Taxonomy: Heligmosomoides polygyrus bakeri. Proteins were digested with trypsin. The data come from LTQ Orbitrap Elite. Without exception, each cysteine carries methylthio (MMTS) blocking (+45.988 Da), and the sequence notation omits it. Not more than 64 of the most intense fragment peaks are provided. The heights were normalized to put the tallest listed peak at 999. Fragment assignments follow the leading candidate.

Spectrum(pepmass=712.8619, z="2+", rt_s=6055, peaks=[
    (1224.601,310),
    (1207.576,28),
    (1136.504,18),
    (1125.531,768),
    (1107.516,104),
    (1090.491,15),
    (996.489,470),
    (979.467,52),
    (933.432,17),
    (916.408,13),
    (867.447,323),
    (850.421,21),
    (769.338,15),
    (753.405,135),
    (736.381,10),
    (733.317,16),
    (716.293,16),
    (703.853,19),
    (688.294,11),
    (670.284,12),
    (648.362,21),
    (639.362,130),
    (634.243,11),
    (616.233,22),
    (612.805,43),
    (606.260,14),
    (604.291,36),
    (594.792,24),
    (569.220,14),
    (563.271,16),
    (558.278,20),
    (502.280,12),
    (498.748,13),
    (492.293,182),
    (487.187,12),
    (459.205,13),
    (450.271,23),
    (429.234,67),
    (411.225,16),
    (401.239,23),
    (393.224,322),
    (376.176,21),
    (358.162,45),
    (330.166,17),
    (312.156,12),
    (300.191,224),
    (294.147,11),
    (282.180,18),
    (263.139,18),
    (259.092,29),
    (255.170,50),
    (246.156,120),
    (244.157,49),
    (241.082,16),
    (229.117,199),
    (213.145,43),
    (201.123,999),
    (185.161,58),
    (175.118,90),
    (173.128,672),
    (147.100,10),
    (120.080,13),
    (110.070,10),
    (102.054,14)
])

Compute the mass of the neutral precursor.
Take the m/z, subtract 1.00728, multiply what remains by 2, and you get 1423.709 Da.

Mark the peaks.
* 175.118 = y(1)
* 246.156 = y(2)
* 393.224 = y(3)
* 492.293 = y(4)
* 639.362 = y(5)
* 753.405 = y(6)
* 867.447 = y(7)
* 996.489 = y(8)
* 498.748 = y(8)^2
* 1125.531 = y(9)
* 563.271 = y(9)^2
* 1224.601 = y(10)
* 612.805 = y(10)^2
* 201.123 = b(2)
* 300.191 = b(3)
* 429.234 = b(4)
* 558.278 = b(5)
* 933.432 = b(8)
* 736.381 = y(6)-NH3
* 850.421 = y(7)-NH3
* 979.467 = y(8)-NH3
* 1107.516 = y(9)-H2O
* 1207.576 = y(10)-NH3
* 604.291 = y(10)-NH3^2
* 282.180 = b(3)-H2O
* 411.225 = b(4)-H2O
* 769.338 = b(7)-NH3
* 916.408 = b(8)-NH3
* 173.128 = a(2)
* 401.239 = a(4)
* 703.853 = precursor-H2O^2
* 229.117 = internal VE
* 241.082 = internal EE-H2O
* 259.092 = internal EE
* 358.162 = internal VEE
* 102.054 = imm E
* 120.080 = imm F

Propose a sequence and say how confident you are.
SLVEENNFVFAR
Match confidence: confident, 99%
Other contenders: n/a

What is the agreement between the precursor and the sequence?
m/z calculated: 712.8621. Resulting error: -0.2 ppm.

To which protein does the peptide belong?
Secreted protein (HPBE_LOCUS4418, A0A183FDQ7), residues 25 to 36.

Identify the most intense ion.
m/z 201.123 is due to b(2), that is, the first 2 residues (SL), charge 1+.